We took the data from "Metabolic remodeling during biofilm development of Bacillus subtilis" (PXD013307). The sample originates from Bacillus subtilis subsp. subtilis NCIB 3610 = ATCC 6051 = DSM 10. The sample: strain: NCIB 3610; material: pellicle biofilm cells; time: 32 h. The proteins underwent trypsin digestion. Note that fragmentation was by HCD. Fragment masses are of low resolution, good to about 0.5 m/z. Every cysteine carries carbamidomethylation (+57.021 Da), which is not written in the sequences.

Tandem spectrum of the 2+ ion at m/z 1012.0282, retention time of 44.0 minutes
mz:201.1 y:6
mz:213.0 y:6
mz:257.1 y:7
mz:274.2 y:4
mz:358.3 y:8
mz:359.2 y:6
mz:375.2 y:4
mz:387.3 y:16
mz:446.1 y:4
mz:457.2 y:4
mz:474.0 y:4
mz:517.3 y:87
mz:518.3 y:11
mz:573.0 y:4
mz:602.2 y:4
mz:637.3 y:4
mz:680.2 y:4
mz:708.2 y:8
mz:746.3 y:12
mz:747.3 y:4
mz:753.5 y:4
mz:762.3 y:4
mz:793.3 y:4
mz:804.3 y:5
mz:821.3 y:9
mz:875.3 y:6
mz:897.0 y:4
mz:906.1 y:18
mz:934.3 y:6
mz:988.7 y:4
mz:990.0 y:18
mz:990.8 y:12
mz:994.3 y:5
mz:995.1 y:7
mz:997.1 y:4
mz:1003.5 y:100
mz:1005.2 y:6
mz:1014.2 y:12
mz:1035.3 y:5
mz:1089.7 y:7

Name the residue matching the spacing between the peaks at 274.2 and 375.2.
The spacing of 101.0 matches threonine (T), whose residue mass is 101.0.

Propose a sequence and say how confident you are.
RTESYAILTLENDAATVR
Posterior probability: 99%

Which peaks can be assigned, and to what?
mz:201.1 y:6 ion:?
mz:213.0 y:6 ion:?
mz:257.1 y:7 ion:y2-NH3
mz:274.2 y:4 ion:y2
mz:358.3 y:8 ion:?
mz:359.2 y:6 ion:?
mz:375.2 y:4 ion:y3
mz:387.3 y:16 ion:b3
mz:446.1 y:4 ion:?
mz:457.2 y:4 ion:b4-NH3
mz:474.0 y:4 ion:b4
mz:517.3 y:87 ion:y5
mz:518.3 y:11 ion:y5+i
mz:573.0 y:4 ion:?
mz:602.2 y:4 ion:?
mz:637.3 y:4 ion:b5
mz:680.2 y:4 ion:a6
mz:708.2 y:8 ion:b6
mz:746.3 y:12 ion:y7
mz:747.3 y:4 ion:y7+i
mz:753.5 y:4 ion:?
mz:762.3 y:4 ion:?
mz:793.3 y:4 ion:a7
mz:804.3 y:5 ion:b7-NH3
mz:821.3 y:9 ion:b7
mz:875.3 y:6 ion:y8
mz:897.0 y:4 ion:?
mz:906.1 y:18 ion:a8
mz:934.3 y:6 ion:b8
mz:988.7 y:4 ion:?
mz:990.0 y:18 ion:?
mz:990.8 y:12 ion:?
mz:994.3 y:5 ion:?
mz:995.1 y:7 ion:?
mz:997.1 y:4 ion:?
mz:1003.5 y:100 ion:?
mz:1005.2 y:6 ion:?
mz:1014.2 y:12 ion:?
mz:1035.3 y:5 ion:b9
mz:1089.7 y:7 ion:?

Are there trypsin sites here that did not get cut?
1, located after R1.

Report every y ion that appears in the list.
y2, y3, y5, y7 and y8.

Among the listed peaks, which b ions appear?
b3, b4, b5, b6, b7, b8 and b9.